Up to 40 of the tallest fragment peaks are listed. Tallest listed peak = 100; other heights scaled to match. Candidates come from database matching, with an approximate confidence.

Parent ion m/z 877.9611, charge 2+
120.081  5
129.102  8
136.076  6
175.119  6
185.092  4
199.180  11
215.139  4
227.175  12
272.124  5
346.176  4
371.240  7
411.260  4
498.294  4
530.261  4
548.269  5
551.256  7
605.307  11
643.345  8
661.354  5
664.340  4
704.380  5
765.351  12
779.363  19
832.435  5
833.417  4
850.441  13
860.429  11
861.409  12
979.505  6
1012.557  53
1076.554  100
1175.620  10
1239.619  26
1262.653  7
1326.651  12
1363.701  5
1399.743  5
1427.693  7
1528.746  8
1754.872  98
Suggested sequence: LLTTSYPFQVSM[+15.9949]PVR (very high, 99%)
PTMs: oxidation on M12 | Monoisotopic mass: 1753.9073 Da | Error: +0.2 ppm | Share of listed intensity explained: 59% | Cleavages seen: 11 of 14 | Measured neutral mass: 1753.908 Da
Peak assignments: 120.081 is immonium F, 136.076 is immonium Y, 175.119 is y1, 199.180 is a2, 215.139 is internal LT, 227.175 is b2, 371.240 is y3, 411.260 is b4-H2O, 498.294 is b5-H2O, 605.307 is y5, 661.354 is b6-H2O, 704.380 is y6, 832.435 is y7, 979.505 is y8, 1012.557 is y9-CH4SO, 1076.554 is y9, 1175.620 is y10-CH4SO, 1239.619 is y10, 1262.653 is y11-CH4SO, 1326.651 is y11, 1363.701 is y12-CH4SO, 1427.693 is y12, 1528.746 is y13

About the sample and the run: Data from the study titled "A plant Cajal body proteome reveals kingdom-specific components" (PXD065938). Source species: Nicotiana benthamiana. Conditions of this sample: material: leaf nuclear fractions and isolated Cajal bodies; extract: fluorescence-activated sorted nuclei and particles, crosslink reversed; method: label-free, Orbitrap Exploris 480, top20 HCD; pooled peak list. Peptides were generated by digestion with trypsin. Note that fragments of known charge are reported as if singly charged.